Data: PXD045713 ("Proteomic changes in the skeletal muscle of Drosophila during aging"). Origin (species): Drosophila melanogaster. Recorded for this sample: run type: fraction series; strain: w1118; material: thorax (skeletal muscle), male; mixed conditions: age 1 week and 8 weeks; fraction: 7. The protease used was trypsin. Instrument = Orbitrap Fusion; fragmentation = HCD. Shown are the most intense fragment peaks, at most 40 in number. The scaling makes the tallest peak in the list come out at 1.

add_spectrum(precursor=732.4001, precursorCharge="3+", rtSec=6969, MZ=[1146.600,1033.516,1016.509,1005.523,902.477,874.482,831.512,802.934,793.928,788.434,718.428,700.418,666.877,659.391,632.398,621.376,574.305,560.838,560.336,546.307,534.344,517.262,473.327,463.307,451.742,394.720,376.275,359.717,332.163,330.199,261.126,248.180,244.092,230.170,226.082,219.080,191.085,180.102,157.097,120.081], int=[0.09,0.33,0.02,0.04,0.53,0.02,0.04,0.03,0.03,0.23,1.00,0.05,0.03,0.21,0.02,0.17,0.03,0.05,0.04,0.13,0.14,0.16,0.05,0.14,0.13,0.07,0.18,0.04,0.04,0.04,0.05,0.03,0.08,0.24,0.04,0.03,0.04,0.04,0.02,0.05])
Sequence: (tmt)-TNTIENMLM(ox)ALPSASK(tmt) - 0.99
Modified residues: a TMT 6/10/11-plex tag on the N-terminus, oxidation on M9 and a TMT 6/10/11-plex tag on K16
Explained intensity: 82%
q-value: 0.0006
Source protein: IP18102p (CG17041, A2RVI0)
Protein positions: 234-249
Neutral mass: 2194.178 Da
Order not shown by the fragments: T1-T3, M9-A10
Assignments: 191.085 int M(ox)A-CO; 219.080 int M(ox)A; 226.082 int EN-H2O; 230.170 whole tag; 244.092 int EN; 261.126 int LM(ox); 332.163 int LM(ox)A; 359.717 y5++; 376.275 y1; 463.307 y2; 534.344 y3; 546.307 b3; 621.376 y4; 659.391 b4; 700.418 y5-H2O; 718.428 y5; 788.434 b5; 831.512 y6; 874.482 a6; 902.477 b6; 1005.523 a7; 1033.516 b7; 1146.600 b8